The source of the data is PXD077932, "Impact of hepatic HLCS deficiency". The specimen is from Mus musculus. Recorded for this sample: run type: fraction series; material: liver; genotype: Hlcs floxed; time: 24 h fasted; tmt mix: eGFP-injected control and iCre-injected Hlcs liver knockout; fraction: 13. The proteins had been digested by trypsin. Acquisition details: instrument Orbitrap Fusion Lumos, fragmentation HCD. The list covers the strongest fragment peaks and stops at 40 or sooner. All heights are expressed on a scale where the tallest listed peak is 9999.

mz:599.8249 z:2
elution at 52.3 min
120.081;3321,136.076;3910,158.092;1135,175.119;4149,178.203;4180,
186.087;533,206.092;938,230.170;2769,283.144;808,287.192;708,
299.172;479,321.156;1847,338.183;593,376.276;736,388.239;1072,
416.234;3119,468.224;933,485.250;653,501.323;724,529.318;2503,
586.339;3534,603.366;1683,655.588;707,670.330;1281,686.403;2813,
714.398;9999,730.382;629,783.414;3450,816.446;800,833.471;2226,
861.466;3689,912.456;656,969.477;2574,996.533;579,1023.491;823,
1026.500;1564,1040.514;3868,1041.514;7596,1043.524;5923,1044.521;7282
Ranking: {"(tmt)-GELGQFYR": "firm"}
Modifications: a TMT 6/10/11-plex tag on the N-terminus | Formula: C52[13C]4H84N13[15N]O15 | Calculated mass: 1197.6345 Da | Precursor mass error: +0.6 ppm | Share of listed intensity explained: 58% | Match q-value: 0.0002 | Protein: Inter alpha-trypsin inhibitor, heavy chain 4 (Itih4, A6X935) | Residues: 885-892 | Order not shown by the fragments: none
Peak labels: 120.08: imm F; 136.08: imm Y; 158.09: y1-17; 175.12: y1; 186.09: internal GQ; 230.17: cleaved tag; 287.19: b1; 299.17: internal LGQ; 321.16: y2-17; 338.18: y2; 388.24: a2; 416.23: b2; 468.22: y3-17; 485.25: y3; 501.32: a3; 529.32: b3; 586.34: b4; 670.33: y5; 686.40: a5; 714.40: b5; 783.41: y6; 833.47: a6; 861.47: b6; 912.46: y7